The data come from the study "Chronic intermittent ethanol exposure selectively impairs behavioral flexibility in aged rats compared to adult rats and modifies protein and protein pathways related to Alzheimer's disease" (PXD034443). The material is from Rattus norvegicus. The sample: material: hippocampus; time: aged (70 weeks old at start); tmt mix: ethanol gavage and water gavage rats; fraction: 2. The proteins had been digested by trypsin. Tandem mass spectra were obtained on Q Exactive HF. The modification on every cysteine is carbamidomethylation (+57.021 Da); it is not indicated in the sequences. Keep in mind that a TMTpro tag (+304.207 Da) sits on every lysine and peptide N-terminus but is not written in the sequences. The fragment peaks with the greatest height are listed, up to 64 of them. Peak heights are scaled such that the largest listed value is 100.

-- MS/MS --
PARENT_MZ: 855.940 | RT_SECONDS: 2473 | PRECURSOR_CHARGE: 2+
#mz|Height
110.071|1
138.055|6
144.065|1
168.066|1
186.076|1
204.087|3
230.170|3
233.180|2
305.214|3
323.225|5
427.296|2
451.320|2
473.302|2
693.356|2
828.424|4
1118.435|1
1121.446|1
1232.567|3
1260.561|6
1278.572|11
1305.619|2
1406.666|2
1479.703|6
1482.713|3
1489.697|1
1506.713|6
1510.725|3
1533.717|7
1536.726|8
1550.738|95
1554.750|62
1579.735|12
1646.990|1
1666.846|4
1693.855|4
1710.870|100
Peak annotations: none
What it could be: none found
Neutral mass: 1709.865 Da